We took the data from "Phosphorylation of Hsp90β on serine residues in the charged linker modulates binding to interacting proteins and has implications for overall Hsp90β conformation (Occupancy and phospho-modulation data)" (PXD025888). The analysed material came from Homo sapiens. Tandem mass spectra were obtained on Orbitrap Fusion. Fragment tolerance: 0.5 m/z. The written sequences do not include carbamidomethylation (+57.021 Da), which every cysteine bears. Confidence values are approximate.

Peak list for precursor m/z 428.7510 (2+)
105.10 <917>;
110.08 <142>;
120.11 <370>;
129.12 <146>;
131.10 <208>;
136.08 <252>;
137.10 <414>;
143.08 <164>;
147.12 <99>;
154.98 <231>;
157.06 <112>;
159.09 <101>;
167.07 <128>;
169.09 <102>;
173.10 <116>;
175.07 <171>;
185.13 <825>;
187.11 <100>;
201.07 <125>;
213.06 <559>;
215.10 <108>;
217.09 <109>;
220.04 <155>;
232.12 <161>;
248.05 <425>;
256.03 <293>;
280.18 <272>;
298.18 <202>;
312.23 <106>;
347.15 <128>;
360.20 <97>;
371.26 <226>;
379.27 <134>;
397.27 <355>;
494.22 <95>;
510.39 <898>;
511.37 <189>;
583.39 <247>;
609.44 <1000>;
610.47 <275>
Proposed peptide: SCVIVIR[Label:13C(6)15N(4)] (prob. 50%); else SCVIVLR[Label:13C(6)15N(4)] (prob. 50%)
Observed mass: 855.487 Da
Assigned peaks (first sequence): y1-18 = 167.07, y1 = 185.13, a2 = 220.04, b2 = 248.05, y2-18 = 280.18, y2 = 298.18, b3 = 347.15, y3-18 = 379.27, y3 = 397.27, y4 = 510.39, y4 M+1 = 511.37, y5 = 609.44, y5 M+1 = 610.47